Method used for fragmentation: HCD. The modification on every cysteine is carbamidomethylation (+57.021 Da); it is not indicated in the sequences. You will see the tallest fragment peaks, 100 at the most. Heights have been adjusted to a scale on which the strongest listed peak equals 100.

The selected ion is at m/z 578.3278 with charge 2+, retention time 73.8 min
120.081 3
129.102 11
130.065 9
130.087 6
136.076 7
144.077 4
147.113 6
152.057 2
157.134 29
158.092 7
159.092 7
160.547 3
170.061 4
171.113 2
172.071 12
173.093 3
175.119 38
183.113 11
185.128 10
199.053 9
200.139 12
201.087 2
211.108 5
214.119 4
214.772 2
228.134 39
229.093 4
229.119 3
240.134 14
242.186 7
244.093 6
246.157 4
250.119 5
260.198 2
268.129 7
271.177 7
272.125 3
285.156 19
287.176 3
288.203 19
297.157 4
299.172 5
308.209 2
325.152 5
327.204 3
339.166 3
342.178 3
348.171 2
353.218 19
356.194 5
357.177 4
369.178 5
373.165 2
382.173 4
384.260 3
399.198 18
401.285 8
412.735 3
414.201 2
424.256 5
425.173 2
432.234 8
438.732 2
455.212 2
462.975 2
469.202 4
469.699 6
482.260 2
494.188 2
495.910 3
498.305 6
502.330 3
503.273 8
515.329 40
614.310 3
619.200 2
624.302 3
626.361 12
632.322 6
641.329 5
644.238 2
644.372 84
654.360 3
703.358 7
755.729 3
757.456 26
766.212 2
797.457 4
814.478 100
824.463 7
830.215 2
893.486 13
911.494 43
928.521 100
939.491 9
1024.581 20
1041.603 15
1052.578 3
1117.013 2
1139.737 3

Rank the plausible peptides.
[Carbamyl]-ALNGLENILR, 0.99

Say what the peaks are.
144.077 NG-CO internal, 158.092 y1-NH3, 171.113 GL internal, 172.071 NG internal, 175.119 y1, 200.139 a2, 228.134 b2, 244.093 EN internal, 271.177 y2-NH3, 285.156 LNG internal, 288.203 y2, 325.152 b3-NH3, 339.166 LEN-H2O internal, 342.178 b3, 357.177 LEN internal, 382.173 b4-NH3, 384.260 y3-NH3, 399.198 b4, 401.285 y3, 414.201 NGLE internal, 498.305 y4-NH3, 515.329 y4, 624.302 b6-NH3, 626.361 y5-H2O, 641.329 b6, 644.372 y5, 757.456 y6, 797.457 y7-NH3, 814.478 y7, 911.494 y8-NH3, 928.521 y8, 1024.581 y9-NH3, 1041.603 y9

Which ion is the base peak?
The peak at m/z 928.521 comes from y8, that is, the last 8 residues (NGLENILR), charge 1+.

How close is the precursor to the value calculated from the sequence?
Computed m/z 578.3277, giving +0.2 ppm error.